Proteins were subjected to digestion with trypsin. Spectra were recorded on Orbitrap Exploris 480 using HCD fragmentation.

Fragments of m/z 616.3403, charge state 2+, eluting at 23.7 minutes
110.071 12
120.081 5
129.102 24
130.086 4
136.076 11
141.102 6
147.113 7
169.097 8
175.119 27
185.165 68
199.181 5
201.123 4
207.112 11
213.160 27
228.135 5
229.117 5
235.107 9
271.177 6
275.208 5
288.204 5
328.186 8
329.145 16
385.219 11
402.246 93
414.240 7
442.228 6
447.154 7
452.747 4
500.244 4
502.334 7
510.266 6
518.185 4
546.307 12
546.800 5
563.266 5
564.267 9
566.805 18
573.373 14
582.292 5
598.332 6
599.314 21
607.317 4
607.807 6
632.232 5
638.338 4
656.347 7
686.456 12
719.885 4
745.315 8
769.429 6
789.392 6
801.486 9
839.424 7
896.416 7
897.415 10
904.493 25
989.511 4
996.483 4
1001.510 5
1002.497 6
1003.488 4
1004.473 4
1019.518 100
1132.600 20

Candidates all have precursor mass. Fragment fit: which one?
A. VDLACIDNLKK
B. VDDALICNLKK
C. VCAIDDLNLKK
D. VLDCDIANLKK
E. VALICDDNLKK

D = VLDCDIANLKK.

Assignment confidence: 0.99
Interpreted peaks: 129.102 -> y1-H2O, 130.086 -> y1-NH3, 147.113 -> y1, 185.165 -> a2, 201.123 -> int LD-CO, 213.160 -> b2, 228.135 -> int NL, 229.117 -> int LD, 275.208 -> y2, 328.186 -> b3, 447.154 -> int LDCD, 452.747 -> y8²⁺, 502.334 -> y4, 510.266 -> y9²⁺, 566.805 -> y10²⁺, 573.373 -> y5, 686.456 -> y6, 801.486 -> y7, 904.493 -> y8, 1001.510 -> y9-H2O, 1002.497 -> y9-NH3, 1019.518 -> y9, 1132.600 -> y10